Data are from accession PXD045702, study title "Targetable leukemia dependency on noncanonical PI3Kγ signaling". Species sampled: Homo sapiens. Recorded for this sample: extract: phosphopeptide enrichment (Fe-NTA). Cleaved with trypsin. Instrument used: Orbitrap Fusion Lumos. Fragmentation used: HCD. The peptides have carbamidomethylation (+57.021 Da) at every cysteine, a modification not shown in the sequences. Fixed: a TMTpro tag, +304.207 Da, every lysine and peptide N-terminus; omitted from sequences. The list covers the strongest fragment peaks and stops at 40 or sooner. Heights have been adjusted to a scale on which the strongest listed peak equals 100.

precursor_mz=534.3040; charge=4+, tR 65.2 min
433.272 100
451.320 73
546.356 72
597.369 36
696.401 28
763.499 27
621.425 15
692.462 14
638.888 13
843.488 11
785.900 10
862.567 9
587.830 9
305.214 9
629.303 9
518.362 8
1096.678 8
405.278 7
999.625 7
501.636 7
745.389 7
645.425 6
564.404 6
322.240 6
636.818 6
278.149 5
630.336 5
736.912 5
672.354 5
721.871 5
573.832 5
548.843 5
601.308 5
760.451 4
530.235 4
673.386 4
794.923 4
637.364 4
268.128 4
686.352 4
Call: QIVDT(+79.97)PPHVAAGLK (confident, 99%)
Calculated mass: 2133.1844 Da
Share of listed intensity explained: 90%
Bond coverage: 13 of 13
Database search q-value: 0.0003
Organism: Homo sapiens
Neutral mass: 2133.187 Da
Order not shown by the fragments: none
Assignments: [(451.320, "y(1)"), (564.404, "y(2)"), (621.425, "y(3)"), (692.462, "y(4)"), (763.499, "y(5)"), (862.567, "y(6)"), (999.625, "y(7)"), (1096.678, "y(8)"), (548.843, "y(8)^2+"), (597.369, "y(9)^2+"), (745.389, "y(11)^2+"), (794.923, "y(12)^2+"), (433.272, "b(1)"), (546.356, "b(2)"), (645.425, "b(3)"), (760.451, "b(4)"), (636.818, "b(8)^2+"), (686.352, "b(9)^2+"), (721.871, "b(10)^2+"), (785.900, "b(12)^2+"), (638.888, "y(10)-98^2+"), (696.401, "y(11)-98^2+"), (843.488, "b(5)-98"), (587.830, "b(8)-98^2+"), (637.364, "b(9)-98^2+"), (736.912, "b(12)-98^2+"), (405.278, "a(1)"), (518.362, "a(2)"), (305.214, "intact tag")]